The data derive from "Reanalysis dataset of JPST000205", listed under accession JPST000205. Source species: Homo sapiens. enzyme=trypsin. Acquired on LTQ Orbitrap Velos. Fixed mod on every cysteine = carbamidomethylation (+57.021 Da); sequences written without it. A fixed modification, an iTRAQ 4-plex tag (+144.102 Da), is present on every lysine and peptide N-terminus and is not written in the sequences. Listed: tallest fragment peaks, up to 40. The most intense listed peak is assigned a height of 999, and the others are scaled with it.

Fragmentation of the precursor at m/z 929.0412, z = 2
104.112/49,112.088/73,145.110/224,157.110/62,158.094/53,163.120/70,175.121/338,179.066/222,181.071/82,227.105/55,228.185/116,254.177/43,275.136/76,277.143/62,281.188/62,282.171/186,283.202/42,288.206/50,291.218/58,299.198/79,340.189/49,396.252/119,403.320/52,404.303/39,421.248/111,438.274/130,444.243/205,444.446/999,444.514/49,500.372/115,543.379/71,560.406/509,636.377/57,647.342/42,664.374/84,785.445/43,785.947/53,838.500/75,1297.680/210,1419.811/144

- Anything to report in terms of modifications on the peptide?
  None.

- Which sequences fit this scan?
  HRPELIEYDKLR (prob. 90%)

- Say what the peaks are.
  imm. R-NH3 112.088, cleaved tag 145.110, y1-H2O 157.110, y1-NH3 158.094, y1 175.121, internal-PE 227.105, a1 254.177, b1 282.171, y2 288.206, internal-PEL 340.189, b2-NH3 421.248, b2 438.274, y3-NH3 543.379, y3 560.406, a4 636.377, b4-NH3 647.342, b4 664.374, b10(2+) 785.445, b10(2+) M+1 785.947, y5 838.500, b9 1297.680, y10 1419.811

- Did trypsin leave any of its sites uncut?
  missed=1; after K10.

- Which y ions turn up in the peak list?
  y1, y2, y3, y5 and y10.

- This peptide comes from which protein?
  Alpha-actinin-4 (ACTN4, O43707), residues 205 to 216.

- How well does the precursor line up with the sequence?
  theoretical_mz=929.0329; error=+9.0 ppm.